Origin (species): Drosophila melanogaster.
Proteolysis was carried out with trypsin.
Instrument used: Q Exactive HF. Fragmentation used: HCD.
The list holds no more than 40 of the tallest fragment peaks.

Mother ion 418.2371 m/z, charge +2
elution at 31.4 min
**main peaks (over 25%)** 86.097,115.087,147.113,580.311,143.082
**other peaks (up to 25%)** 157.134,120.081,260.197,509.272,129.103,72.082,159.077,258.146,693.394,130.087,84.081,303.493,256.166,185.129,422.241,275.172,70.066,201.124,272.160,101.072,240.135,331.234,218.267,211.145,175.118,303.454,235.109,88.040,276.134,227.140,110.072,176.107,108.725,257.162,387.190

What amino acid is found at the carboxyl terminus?
Lysine, written K.

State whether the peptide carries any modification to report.
Negative.

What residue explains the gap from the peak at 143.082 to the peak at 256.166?
Peak-to-peak difference 113.084; matches leucine or isoleucine (L/I), residue mass 113.084.

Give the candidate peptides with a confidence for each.
AALASFQK
Probability: 99%

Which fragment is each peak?
- immonium K-NH3, 84.081
- immonium L/I, 86.097
- immonium Q, 101.072
- a2, 115.087
- immonium F, 120.081
- y1-H2O, 129.103
- y1-NH3, 130.087
- b2, 143.082
- y1, 147.113
- int(AL-CO), 157.134
- int(AS), 159.077
- int(AL), 185.129
- int(SF), 235.109
- b3, 256.166
- y2-H2O, 257.162
- y2-NH3, 258.146
- int(LAS), 272.160
- y2, 275.172
- int(FQ), 276.134
- y3, 422.241
- y4, 509.272
- y5, 580.311
- y6, 693.394